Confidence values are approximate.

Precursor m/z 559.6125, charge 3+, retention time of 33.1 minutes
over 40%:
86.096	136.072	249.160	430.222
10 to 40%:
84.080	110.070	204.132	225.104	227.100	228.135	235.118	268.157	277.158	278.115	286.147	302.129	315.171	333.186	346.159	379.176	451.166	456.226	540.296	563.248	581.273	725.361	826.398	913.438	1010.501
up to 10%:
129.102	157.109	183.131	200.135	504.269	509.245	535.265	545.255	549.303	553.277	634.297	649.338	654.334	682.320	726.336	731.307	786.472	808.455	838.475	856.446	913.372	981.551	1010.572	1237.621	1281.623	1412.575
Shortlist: {"GGIYLYPSTASHPEGK": "99%"}
Mods: none; Precursor mass error: -2.9 ppm; Backbone bonds with an ion: 10 of 15; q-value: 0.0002; Measured neutral mass: 1675.816 Da; Order not fixed by the main ion series: G1-I3, Y4-L5, S11-H12, G15-K16
Fragment matches: y_2 = 204.13; y_3 = 333.19; y_4 = 430.22; y_6 = 654.33; y_7 = 725.36; y_8 = 826.40; y_9 = 913.44; y_10 = 1010.50; b_3 = 228.14; b_5 = 504.27; y_1-H2O = 129.10; y_3-H2O = 315.17; b_6-H2O = 649.34; a_3 = 200.14; internal-PSTASH = 581.27; Imm-K-NH3 = 84.08; Imm-L/I = 86.10; Imm-H = 110.07

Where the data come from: The protease used was trypsin.